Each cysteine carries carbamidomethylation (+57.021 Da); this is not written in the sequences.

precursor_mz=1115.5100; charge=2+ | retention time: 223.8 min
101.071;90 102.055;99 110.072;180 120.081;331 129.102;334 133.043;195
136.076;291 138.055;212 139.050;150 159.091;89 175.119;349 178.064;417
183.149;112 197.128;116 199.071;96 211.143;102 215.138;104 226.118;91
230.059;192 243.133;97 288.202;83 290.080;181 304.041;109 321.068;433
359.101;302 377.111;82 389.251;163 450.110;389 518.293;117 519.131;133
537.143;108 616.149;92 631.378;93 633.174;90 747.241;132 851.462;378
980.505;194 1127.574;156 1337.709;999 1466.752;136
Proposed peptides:
1. CCQ(deam)SNLEPLFEGYIETLR (prob. 99%)
Mods: deamidation on Q3 | Precursor error: -1.2 ppm | Neutral mass: 2229.005 Da | Residues the ladder does not order: N5-L6, P8-L9, G12-Y13
What each peak is: 102.055 is imm E, 120.081 is imm F, 133.043 is a1, 136.076 is imm Y, 175.119 is y1, 183.149 is internal PL-28, 197.128 is internal TL-18, 211.143 is internal PL, 215.138 is internal TL, 243.133 is internal LE, 288.202 is y2, 290.080 is internal CQ(deam), 321.068 is b2, 359.101 is internal CQ(deam)S-18, 377.111 is internal CQ(deam)S, 389.251 is y3, 450.110 is b3, 518.293 is y4, 519.131 is b4-18, 537.143 is b4, 631.378 is y5, 633.174 is b5-18, 747.241 is b6-17, 851.462 is y7, 980.505 is y8, 1127.574 is y9, 1337.709 is y11, 1466.752 is y12

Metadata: This one is from Homo sapiens. The sample: material: primary fibroblasts; treatment: untreated control; extract: cytoplasmic fraction; method: LC-MS/MS data-dependent, Q Exactive, label-free. The spectra were recorded with HCD fragmentation.